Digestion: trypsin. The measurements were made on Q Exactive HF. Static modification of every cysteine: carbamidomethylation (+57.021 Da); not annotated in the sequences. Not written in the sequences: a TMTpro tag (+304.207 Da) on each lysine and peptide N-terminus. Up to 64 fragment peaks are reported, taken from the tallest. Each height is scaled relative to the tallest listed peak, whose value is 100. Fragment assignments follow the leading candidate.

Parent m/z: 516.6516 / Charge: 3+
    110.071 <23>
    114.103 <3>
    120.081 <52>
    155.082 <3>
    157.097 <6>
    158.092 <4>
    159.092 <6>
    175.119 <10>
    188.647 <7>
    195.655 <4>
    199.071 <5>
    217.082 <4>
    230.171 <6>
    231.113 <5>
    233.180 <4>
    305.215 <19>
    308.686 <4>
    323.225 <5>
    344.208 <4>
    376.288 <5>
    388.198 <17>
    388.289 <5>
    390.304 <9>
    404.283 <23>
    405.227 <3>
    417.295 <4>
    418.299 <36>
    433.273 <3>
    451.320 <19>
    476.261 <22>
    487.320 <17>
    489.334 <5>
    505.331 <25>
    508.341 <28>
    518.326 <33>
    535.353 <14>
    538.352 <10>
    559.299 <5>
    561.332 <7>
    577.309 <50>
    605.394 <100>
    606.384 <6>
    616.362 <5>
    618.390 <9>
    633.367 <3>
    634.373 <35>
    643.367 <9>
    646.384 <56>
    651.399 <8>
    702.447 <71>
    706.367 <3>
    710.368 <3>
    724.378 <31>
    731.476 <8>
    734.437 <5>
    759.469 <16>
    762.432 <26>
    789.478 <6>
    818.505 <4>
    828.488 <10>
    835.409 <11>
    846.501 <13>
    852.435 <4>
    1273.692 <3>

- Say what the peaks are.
  y1+ +K at 451.320 | y2+ +G at 508.341 | y3+ +P at 605.394 | y4+ +P at 702.447 | y5+ +S at 789.478 | b1+ +V at 404.283 | b2+ +N at 518.326 | b3+ +Q at 646.384 | b4+ +L at 759.469 | b5+ +S at 846.501 | b5-H2O+ at 828.488 | a1+ at 376.288 | a3+ at 618.390 | a4+ at 731.476 | a5+ at 818.505 | int(PG) at 155.082 | whole tag at 305.215

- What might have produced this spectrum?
  VNQLSPPGK
Confidence: almost certain
Alternative assignments: none close

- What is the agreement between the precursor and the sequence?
  The theoretical m/z is 516.6516, which gives an error of +0.1 ppm.